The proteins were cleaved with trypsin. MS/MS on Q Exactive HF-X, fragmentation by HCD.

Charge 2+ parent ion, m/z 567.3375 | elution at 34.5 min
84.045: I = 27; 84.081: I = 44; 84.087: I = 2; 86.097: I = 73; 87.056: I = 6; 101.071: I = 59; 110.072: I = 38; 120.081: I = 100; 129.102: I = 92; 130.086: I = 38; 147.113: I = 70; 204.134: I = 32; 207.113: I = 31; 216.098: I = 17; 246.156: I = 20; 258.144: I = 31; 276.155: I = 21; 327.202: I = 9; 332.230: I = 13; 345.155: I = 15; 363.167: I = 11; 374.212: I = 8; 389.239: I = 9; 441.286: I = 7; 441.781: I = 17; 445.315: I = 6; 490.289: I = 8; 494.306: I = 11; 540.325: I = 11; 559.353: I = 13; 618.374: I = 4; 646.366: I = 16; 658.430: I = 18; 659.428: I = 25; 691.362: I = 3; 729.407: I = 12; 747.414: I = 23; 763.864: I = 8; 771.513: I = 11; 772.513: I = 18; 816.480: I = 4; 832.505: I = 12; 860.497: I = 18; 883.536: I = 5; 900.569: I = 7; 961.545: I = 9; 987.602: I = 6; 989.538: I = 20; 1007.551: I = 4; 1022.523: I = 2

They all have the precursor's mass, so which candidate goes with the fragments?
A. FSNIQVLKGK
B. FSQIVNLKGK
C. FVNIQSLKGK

B, namely FSQIVNLKGK. Matched b and y ions: 4 for A, 8 for B and 4 for C.

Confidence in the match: near certain
What each peak is:
y1: 147.113
y2: 204.134
y3: 332.230
y4: 445.315
y5: 559.353
y6: 658.430
y7: 771.513
b3: 363.167
y1-H2O: 129.102
y1-NH3: 130.086
b3-H2O: 345.155
a2: 207.113
int(SQ): 216.098
int(IVN): 327.202
imm. Q-NH3: 84.045
imm. K-NH3: 84.081
imm. L/I: 86.097
imm. N: 87.056
imm. Q: 101.071
imm. F: 120.081